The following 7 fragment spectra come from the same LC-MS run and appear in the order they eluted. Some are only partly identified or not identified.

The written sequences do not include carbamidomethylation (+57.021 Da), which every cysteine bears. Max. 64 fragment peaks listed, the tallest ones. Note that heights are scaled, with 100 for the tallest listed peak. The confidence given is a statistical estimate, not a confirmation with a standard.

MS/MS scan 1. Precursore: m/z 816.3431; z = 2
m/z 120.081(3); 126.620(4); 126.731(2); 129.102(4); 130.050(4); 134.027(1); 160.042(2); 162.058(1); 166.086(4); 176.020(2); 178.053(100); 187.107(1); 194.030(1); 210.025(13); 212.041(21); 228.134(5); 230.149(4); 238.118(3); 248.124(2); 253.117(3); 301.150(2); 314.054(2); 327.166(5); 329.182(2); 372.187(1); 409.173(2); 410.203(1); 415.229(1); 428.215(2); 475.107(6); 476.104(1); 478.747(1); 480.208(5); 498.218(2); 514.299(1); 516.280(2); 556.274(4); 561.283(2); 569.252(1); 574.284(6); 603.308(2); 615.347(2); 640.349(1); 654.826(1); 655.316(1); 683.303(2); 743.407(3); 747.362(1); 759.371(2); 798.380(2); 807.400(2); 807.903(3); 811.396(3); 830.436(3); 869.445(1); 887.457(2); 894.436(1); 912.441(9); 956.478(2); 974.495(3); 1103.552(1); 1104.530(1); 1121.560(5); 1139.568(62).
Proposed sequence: none found
Observed mass: 1630.672 Da

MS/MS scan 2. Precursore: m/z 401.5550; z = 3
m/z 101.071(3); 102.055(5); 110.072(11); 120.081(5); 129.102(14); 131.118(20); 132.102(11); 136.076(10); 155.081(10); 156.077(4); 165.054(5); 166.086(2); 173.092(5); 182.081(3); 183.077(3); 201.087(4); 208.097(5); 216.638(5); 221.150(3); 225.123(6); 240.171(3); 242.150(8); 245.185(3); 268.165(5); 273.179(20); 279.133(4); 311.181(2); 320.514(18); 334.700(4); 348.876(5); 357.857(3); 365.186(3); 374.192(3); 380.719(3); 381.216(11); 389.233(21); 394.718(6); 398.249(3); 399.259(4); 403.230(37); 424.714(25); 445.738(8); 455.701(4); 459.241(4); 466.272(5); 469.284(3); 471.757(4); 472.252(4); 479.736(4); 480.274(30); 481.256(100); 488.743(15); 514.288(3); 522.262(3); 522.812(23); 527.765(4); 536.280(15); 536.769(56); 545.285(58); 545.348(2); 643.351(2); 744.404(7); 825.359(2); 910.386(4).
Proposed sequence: LQAETDRRTL
Confidence in the match: 98%
Bonds covered: 6 of 9; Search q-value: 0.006; Protein's organism: Homo sapiens; Observed mass: 1201.643 Da
Ion assignments: y(8)(2+) (481.256); y(9)(2+) (545.285); y(9)-17(2+) (536.769); y(4)(2+) (273.179); b(9)(2+) (536.280); y(6)(2+) (381.216); y(1) (132.102); b(2) (242.150); y(7)(2+) (445.738); y(6)-17 (744.404); b(2)-17 (225.123); int AE-28 (173.092); imm. E (102.055); int AE (201.087); b(9)-17(2+) (527.765); y(8)-18(2+) (472.252); imm. Q (101.071); int AE-18 (183.077); y(4) (545.348); y(5)-17 (643.351)

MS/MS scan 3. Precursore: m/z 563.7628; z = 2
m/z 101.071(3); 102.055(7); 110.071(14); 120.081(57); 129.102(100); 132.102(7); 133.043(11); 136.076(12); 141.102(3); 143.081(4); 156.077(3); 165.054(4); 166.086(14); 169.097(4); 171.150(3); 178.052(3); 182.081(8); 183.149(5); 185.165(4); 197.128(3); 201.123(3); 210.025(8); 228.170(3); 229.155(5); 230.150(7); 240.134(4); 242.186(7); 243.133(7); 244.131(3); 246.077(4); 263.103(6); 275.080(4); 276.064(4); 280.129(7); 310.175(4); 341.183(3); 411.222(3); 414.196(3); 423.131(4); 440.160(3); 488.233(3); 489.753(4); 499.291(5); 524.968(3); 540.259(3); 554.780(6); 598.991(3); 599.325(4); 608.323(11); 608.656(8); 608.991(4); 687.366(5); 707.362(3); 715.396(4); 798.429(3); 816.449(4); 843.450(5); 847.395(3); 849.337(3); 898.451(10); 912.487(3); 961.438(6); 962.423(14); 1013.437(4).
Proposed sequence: IKEQSTCNF
Confidence in the match: 98%
Bonds covered: 6 of 8; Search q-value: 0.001; Protein's organism: Homo sapiens; Observed mass: 1125.511 Da
Ion assignments: imm. F (120.081); y(1) (166.086); imm. C(cam) (133.043); y(2) (280.129); imm. E (102.055); b(2) (242.186); b(8) (961.438); y(2)-17 (263.103); b(6) (687.366); b(4) (499.291); y(3)-17 (423.131); y(8) (1013.437); y(3) (440.160); b(7) (847.395); imm. Q (101.071)

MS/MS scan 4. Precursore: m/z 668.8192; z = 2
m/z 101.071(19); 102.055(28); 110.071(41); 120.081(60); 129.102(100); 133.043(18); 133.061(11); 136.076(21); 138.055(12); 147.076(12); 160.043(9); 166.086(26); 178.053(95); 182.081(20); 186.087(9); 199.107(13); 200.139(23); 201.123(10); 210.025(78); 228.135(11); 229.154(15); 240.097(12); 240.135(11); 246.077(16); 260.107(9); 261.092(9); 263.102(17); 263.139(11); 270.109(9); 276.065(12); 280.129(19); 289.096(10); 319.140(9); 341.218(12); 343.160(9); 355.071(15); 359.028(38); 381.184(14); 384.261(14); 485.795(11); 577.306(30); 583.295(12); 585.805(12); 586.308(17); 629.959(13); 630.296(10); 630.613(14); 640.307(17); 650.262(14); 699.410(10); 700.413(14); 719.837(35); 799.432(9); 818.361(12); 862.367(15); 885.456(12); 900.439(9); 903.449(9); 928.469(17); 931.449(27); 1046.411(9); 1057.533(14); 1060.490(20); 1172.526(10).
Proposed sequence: AKAIANECQANF
Confidence in the match: 55%
Competing matches: other (45%)
Observed mass: 1335.624 Da
Ion assignments: imm. F (120.081); imm. E (102.055); y(1) (166.086); b(2) (200.139); y(2) (280.129); imm. Q (101.071); imm. C(cam) (133.043); y(2)-17 (263.102); b(4) (384.261)

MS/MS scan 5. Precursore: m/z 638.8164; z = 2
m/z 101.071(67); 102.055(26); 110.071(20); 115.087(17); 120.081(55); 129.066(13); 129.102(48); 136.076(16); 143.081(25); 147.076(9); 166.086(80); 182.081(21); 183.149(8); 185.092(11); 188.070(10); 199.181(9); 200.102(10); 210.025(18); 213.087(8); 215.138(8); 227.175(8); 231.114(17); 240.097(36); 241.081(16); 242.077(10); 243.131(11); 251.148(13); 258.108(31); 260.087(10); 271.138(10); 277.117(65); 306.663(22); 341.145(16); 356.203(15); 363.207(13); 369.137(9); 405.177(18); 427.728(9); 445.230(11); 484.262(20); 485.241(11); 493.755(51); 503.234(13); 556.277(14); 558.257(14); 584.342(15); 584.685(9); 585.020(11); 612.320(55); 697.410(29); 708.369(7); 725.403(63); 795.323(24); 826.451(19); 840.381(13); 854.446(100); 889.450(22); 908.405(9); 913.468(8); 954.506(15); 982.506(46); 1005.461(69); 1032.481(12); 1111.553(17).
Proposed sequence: RAQQQLEQEF
Confidence in the match: 98%
Bonds covered: 7 of 9; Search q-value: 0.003; Protein's organism: Homo sapiens; Observed mass: 1275.618 Da
Ion assignments: b(7) (854.446); y(1) (166.086); imm. Q (101.071); y(2)-18 (277.117); b(6) (725.403); imm. F (120.081); b(5) (612.320); b(8) (982.506); int EQ-18 (240.097); int EQ (258.108); a(6) (697.410); imm. E (102.055); b(5)(2+) (306.663); b(4) (484.262); a(7) (826.451); y(3)-18 (405.177); b(9) (1111.553); a(8) (954.506); b(3) (356.203); b(9)(2+) (556.277); b(6)(2+) (363.207); int AQ (200.102); b(7)(2+) (427.728)

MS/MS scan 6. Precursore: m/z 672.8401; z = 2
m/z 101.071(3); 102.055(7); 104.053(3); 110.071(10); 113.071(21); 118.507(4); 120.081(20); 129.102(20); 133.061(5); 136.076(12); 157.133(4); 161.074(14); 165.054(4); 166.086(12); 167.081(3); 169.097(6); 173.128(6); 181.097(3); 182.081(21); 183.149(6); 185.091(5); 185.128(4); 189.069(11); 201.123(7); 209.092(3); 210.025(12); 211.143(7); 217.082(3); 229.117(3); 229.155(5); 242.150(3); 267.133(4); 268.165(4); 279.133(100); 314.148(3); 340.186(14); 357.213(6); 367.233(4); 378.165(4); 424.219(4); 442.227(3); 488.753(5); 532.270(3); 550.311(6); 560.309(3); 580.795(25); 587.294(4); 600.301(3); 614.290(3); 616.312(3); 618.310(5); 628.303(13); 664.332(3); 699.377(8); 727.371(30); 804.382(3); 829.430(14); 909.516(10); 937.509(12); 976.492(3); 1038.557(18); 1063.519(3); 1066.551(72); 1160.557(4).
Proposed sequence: RAAAEEVPIEPY
Confidence in the match: 90%
Bonds covered: 5 of 11; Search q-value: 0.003; Protein's organism: Homo sapiens; Observed mass: 1343.666 Da
Ion assignments: y(2) (279.133); b(10) (1066.551); b(7) (727.371); y(1) (182.081); a(10) (1038.557); int PIE (340.186); b(6) (628.303); imm. Y (136.076); b(9) (937.509); a(9) (909.516); a(7) (699.377); int PI (211.143); int EV-28 (201.123); imm. E (102.055); int PI-28 (183.149); y(5) (618.310); precursor-17(2+) (664.332); int EV (229.117); y(5)-18 (600.301)

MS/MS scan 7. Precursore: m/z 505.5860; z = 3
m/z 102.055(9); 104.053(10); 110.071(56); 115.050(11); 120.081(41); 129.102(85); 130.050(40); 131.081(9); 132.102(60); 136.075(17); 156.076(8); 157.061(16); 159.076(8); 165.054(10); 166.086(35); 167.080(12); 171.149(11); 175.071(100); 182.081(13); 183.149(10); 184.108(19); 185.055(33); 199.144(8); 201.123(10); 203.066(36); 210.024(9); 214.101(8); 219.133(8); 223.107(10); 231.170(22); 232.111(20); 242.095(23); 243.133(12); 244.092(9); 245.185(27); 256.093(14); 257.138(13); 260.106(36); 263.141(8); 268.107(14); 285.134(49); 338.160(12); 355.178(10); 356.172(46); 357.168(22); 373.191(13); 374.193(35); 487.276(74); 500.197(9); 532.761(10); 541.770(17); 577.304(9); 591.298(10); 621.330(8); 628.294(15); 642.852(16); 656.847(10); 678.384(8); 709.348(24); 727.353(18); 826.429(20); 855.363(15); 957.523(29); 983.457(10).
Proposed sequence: DSAFHPDTGEKVVL
Confidence in the match: 90%
Bonds covered: 5 of 13; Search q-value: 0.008; Protein's organism: Homo sapiens; Observed mass: 1513.736 Da
Ion assignments: a(2) (175.071); y(1) (132.102); imm. H (110.071); int AFH (356.172); imm. F (120.081); b(2) (203.066); b(2)-18 (185.055); y(9) (957.523); y(2) (231.170); int PDTGEK (628.294); b(3)-18 (256.093); y(12)(2+) (656.847); int PDTGE (500.197); imm. E (102.055); y(11)(2+) (621.330)

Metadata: Taxon: Homo sapiens. Sample conditions: material: prefrontal cortex, sarkosyl-insoluble filament extract; clinical group: FTLD-TDP type C; extract: sarkosyl-insoluble, chymotrypsin digest; fraction: 1. Digestion enzyme: chymotrypsin. Fragmentation was carried out by HCD, with Q Exactive Plus as the instrument.